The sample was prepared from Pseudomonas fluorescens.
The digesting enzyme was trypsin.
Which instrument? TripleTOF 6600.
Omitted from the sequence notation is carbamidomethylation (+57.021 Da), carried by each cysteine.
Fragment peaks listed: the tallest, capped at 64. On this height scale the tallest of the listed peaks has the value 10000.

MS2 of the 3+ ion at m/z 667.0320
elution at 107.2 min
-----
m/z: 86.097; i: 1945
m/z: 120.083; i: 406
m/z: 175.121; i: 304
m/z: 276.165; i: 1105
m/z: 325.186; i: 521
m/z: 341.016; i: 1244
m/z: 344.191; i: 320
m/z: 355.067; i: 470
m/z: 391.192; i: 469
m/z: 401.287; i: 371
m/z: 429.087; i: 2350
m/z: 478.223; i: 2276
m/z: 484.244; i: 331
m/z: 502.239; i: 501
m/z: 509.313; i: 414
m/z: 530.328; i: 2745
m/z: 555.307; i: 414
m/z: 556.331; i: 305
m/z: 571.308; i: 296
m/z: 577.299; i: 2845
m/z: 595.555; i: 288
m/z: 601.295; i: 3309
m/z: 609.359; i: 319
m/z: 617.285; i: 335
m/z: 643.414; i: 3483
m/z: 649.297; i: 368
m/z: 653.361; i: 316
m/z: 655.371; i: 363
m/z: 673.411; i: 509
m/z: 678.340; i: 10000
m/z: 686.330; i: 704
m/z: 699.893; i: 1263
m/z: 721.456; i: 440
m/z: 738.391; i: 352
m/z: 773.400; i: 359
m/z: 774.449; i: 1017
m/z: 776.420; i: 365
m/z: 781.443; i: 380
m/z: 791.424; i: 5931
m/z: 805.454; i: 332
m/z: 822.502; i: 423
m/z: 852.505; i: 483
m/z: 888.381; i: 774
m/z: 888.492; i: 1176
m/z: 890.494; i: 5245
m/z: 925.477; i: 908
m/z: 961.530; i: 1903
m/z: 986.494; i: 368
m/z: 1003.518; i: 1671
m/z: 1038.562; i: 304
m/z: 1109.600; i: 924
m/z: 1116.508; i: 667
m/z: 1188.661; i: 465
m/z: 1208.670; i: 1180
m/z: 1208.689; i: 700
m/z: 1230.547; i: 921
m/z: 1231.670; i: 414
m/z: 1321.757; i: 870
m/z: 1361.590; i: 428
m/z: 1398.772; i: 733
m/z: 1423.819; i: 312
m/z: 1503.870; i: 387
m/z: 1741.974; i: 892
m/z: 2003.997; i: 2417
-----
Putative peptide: ADAPFVPLNIAVLTVSDTR
Match probability: 0.85
Close rivals: ADVPFAPLNIAVLTVSDTR (0.10)
More than one sequence is compatible with the scan.
Theoretical neutral mass: 1998.0786 Da | Mass error: -2.2 ppm | Bond coverage: 14 of 18 | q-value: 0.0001 | Neutral mass: 1998.074 Da
Ion assignments for the leading candidate:
mz,ion
175.121,y1
276.165,y2
391.192,y3
478.223,y4
577.299,y5
678.340,y6
791.424,y7
890.494,y8
961.530,y9
1188.661,y11
1398.772,y13
699.893,y13^2
1741.974,y16
502.239,b5
601.295,b6
925.477,b9
1038.562,b10
1109.600,b11
1208.670,b12
1321.757,b13
773.400,y7-H2O
1503.870,b15-H2O
325.186,internal PLN
86.097,imm. L/I
120.083,imm. F